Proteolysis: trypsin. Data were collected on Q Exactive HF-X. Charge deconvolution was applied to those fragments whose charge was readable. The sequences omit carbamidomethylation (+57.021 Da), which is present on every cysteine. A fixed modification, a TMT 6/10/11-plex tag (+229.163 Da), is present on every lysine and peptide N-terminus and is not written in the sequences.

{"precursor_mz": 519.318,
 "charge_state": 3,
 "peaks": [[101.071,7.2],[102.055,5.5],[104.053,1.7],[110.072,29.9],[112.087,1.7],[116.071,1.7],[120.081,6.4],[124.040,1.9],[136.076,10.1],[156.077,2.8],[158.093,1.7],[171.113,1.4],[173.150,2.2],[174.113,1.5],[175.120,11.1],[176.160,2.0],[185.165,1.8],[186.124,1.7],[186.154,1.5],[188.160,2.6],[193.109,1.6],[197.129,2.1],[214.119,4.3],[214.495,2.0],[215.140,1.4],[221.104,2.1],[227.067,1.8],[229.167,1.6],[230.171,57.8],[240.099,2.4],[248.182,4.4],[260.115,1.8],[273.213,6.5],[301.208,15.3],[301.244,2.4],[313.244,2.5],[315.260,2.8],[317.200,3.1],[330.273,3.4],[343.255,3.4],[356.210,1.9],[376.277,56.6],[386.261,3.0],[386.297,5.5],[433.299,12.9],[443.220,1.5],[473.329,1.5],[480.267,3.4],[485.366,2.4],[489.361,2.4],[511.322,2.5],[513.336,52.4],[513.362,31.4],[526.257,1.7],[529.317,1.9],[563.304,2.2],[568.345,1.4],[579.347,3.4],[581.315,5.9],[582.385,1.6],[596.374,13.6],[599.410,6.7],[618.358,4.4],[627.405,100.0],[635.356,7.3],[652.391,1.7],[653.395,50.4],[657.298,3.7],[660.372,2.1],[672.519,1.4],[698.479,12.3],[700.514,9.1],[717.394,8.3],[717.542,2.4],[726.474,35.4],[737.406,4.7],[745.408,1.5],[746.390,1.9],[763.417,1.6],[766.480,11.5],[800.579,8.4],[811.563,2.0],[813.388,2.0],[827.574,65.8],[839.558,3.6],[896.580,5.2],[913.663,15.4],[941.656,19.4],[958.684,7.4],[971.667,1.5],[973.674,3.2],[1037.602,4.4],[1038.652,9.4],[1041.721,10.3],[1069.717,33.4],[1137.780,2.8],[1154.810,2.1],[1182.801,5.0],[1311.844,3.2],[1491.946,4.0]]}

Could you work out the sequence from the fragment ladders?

Taking the precursor at m/z 519.318 with its charge of 3+, we get a neutral mass of 1554.932 Da.

y ladder, read from the C-terminal end, beginning with water plus a proton (19.018):
y1 376.277: +357.259 = K(+229.16)
y2 513.336: +137.059 = H
y3 660.372: +147.036 = M(+15.99)
y4 717.394: +57.022 = G
Mass difference, last y ion to MH+: 838.55 = a gap, left open

We read the b series from the N-terminus, starting from a proton (1.007):
b1 301.208: +300.201 = A with the terminal +229.16
b3 513.362: +212.154 = a gap that fits L/I + V (order open)
b4 627.405: +114.043 = N
b5 726.474: +99.069 = V
b6 839.558: +113.084 = L/I
b7 896.580: +57.022 = G
Beyond the last b ion, up to the whole peptide (MH+, less water): 641.35 = a gap, left open

Partial sequence: A[212.154]NVLGM(ox)HK. I and L are not distinguished.

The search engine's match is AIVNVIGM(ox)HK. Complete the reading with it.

IV weighs 212.152, for the gap of 212.154.
Calculated mass 1554.932 Da; observed 1554.932 Da.

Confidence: 0.99
Assigned peaks: 376.277 -> y1, 513.336 -> y2, 660.372 -> y3, 717.394 -> y4, 301.208 -> b1, 513.362 -> b3, 627.405 -> b4, 726.474 -> b5, 839.558 -> b6, 896.580 -> b7, 596.374 -> y3-CH4SO, 653.395 -> y4-CH4SO, 766.480 -> y5-CH4SO, 273.213 -> a1, 386.297 -> a2, 485.366 -> a3, 599.410 -> a4, 698.479 -> a5, 811.563 -> a6, 104.053 -> immonium M, 110.072 -> immonium H, 230.171 -> cleaved tag